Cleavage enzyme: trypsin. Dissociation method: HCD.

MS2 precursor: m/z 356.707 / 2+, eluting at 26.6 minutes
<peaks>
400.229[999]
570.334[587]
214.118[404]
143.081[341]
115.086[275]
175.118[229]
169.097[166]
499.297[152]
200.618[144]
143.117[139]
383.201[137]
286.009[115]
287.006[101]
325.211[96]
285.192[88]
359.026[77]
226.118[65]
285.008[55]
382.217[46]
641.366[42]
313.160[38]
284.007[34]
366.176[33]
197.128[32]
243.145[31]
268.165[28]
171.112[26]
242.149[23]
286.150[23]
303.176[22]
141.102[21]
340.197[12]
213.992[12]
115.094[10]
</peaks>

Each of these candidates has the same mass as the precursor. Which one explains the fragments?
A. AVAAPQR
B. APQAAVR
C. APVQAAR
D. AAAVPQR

Option D, AAAVPQR. Totals of matched b and y ions: 6 for A, 3 for B, 4 for C and 8 for D.

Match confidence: firm
Peak identities: 175.118 [y(1) +R], 303.176 [y(2) +Q], 400.229 [y(3) +P], 499.297 [y(4) +V], 570.334 [y(5) +A], 641.366 [y(6) +A], 143.081 [b(2) +AA], 214.118 [b(3) +A], 286.150 [y(2)-NH3], 382.217 [y(3)-H2O], 383.201 [y(3)-NH3], 115.086 [a(2)], 143.117 [internal AV-CO], 171.112 [internal AV], 197.128 [internal VP], 226.118 [internal PQ], 242.149 [internal AAV], 268.165 [internal AVP]